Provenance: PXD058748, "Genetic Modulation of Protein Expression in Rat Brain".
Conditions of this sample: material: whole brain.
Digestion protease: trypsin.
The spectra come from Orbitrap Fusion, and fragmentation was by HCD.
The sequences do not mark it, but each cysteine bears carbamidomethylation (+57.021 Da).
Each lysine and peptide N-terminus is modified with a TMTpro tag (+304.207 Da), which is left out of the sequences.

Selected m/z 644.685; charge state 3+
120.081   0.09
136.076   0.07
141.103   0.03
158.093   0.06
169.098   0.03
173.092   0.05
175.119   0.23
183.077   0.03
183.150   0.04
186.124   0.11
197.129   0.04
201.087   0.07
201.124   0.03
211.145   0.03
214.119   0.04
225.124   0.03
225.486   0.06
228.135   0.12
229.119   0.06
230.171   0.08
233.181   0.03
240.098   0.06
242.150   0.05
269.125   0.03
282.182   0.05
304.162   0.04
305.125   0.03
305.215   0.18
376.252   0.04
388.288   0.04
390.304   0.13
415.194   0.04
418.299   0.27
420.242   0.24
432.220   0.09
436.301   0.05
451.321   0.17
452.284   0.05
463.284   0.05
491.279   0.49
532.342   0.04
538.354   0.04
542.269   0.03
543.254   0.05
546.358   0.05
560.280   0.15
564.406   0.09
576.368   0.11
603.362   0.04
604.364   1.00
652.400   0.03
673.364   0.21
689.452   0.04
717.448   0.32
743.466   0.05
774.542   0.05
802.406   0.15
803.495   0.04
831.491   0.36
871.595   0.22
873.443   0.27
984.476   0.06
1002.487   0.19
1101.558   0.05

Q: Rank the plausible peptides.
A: DALLNVEAELQQER
Confidence: confident

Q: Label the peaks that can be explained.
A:
175.119  y1+
304.162  y2+
432.220  y3+
560.280  y4+
673.364  y5+
802.406  y6+
873.443  y7+
1002.487  y8+
1101.558  y9+
420.242  b1+
491.279  b2+
604.364  b3+
717.448  b4+
831.491  b5+
158.093  y1-NH3+
415.194  y3-NH3+
542.269  y4-H2O+
543.254  y4-NH3+
984.476  y8-H2O+
463.284  a2+
576.368  a3+
689.452  a4+
803.495  a5+
173.092  internal EA-CO
183.077  internal EA-H2O
186.124  internal NV-CO
201.087  internal EA
201.124  internal VE-CO
214.119  internal NV
228.135  internal LN
229.119  internal VE
242.150  internal LQ
305.215  tag ion

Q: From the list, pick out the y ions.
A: y1, y2, y3, y4, y5, y6, y7, y8 and y9.

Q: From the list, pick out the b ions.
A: b1, b2, b3, b4 and b5.

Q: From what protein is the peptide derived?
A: Family with sequence similarity 184, member A (Fam184a, A0A8I5ZS46), residues 602 to 615.